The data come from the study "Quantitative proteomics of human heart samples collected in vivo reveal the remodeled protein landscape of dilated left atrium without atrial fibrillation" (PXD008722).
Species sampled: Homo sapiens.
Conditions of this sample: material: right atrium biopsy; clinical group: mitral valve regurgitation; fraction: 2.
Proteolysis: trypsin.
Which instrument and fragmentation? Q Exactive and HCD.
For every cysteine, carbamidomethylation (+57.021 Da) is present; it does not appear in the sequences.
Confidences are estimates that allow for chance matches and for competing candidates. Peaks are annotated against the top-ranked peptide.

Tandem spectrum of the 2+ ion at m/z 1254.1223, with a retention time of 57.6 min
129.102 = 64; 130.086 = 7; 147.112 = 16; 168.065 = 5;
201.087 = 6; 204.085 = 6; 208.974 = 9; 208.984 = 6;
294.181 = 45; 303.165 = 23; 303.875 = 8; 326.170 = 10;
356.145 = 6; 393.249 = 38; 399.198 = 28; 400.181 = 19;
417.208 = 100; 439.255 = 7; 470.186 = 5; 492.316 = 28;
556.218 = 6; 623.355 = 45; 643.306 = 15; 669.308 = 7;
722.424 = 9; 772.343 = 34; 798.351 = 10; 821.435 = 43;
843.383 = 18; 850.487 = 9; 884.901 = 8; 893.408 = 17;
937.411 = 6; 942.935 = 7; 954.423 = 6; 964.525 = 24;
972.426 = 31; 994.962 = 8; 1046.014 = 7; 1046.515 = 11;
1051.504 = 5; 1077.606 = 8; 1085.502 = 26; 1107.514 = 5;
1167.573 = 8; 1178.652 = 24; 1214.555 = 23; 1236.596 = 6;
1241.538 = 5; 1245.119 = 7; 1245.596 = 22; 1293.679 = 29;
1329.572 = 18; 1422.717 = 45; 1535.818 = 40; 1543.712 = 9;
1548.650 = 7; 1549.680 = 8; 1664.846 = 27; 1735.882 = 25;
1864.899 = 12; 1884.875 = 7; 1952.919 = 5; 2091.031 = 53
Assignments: 417.21 -> b4; 129.10 -> y1-H2O; 2091.03 -> y18; 294.18 -> y2; 623.36 -> y5; 1422.72 -> y12; 1535.82 -> y13; 393.25 -> y3; 772.34 -> b7; 972.43 -> b9; 1293.68 -> y11; 492.32 -> y4; 399.20 -> b4-H2O; 1664.85 -> y14; 1085.50 -> b10; 1735.88 -> y15; 964.53 -> y8; 1178.65 -> y10; 303.17 -> b3; 1214.56 -> b11; 1245.60 -> prec-NH3++; 400.18 -> b4-NH3; 1329.57 -> b12; 843.38 -> b8; 893.41 -> b16++; 147.11 -> y1; 643.31 -> b6; 1046.52 -> y18++ isotope; 1543.71 -> b14; 722.42 -> y6; 850.49 -> y7; 1077.61 -> y9; 884.90 -> b16-NH3++; 1245.12 -> prec-H2O++; 1046.01 -> y18++; 669.31 -> PEEAEL internal; 1884.88 -> b17; 942.94 -> b17++; 130.09 -> y1-NH3; 201.09 -> EA internal; 954.42 -> b9-H2O; 356.15 -> PEE internal; 470.19 -> NPEE internal; 1107.51 -> b20++
Matches:
1) SSKNPEEAELEDTLNQVMVVFK (prob. 99%)
Mods: none; Mass error: +1.6 ppm; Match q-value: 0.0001; Protein: Cullin-1 (CUL1, Q13616); Protein positions: 433-454; Observed mass: 2506.230 Da